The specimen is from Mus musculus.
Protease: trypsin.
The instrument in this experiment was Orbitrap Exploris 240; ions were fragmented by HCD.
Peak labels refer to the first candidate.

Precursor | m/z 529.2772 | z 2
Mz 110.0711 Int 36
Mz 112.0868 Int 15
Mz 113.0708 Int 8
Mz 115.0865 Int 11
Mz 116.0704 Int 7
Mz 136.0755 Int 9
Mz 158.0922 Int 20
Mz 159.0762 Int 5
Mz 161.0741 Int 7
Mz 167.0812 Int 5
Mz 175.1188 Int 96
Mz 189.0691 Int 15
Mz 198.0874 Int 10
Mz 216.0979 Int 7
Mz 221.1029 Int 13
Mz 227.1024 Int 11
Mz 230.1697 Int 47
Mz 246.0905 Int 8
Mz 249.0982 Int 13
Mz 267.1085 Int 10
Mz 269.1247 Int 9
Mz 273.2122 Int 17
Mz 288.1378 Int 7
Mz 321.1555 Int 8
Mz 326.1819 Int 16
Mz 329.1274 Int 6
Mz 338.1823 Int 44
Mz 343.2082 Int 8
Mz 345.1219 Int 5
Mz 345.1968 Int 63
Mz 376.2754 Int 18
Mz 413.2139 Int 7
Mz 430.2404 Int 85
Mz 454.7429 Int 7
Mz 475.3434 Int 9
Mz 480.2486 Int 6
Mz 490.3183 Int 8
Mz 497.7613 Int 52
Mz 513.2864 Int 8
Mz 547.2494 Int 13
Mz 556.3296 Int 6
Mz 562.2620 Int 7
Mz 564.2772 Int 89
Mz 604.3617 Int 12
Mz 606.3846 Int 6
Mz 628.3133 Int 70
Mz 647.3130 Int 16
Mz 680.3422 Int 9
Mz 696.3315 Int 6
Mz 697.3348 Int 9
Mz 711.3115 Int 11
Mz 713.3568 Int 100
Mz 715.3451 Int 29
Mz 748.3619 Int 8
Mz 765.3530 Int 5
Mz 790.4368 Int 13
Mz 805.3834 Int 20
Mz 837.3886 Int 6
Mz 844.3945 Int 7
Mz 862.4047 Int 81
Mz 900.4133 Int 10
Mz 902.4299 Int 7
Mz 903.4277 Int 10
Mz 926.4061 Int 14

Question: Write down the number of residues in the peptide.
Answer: Residue count: 8.

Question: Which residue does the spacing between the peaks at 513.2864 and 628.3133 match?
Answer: A difference of 115.0269 is observed; it matches aspartate (D), residue mass 115.0269.

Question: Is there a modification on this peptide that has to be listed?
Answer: Yes, the peptide is modified: a TMT 6/10/11-plex tag on the N-terminus.

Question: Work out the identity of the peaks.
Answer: 713.3568 -> y7, 175.1188 -> y1, 430.2404 -> y4, 628.3133 -> b4, 345.1968 -> b1, 230.1697 -> whole tag, 715.3451 -> b5, 158.0922 -> y1-NH3, 326.1819 -> y3-NH3, 112.0868 -> imm(R-NH3), 697.3348 -> b5-H2O, 343.2082 -> y3, 513.2864 -> b3, 413.2139 -> y4-NH3, 696.3315 -> y7-NH3

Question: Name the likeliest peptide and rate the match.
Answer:
- (tmt)-DPADSPAR 99%

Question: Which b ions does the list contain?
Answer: b1, b3, b4 and b5.

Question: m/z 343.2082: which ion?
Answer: m/z: 343.2082 | Ion: y3 | Description: the last 3 residues (PAR), charge 1+

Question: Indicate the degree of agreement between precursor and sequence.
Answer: The m/z calculates to 529.2774, so the error is -0.4 ppm.

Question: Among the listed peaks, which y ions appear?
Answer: y1, y3, y4 and y7.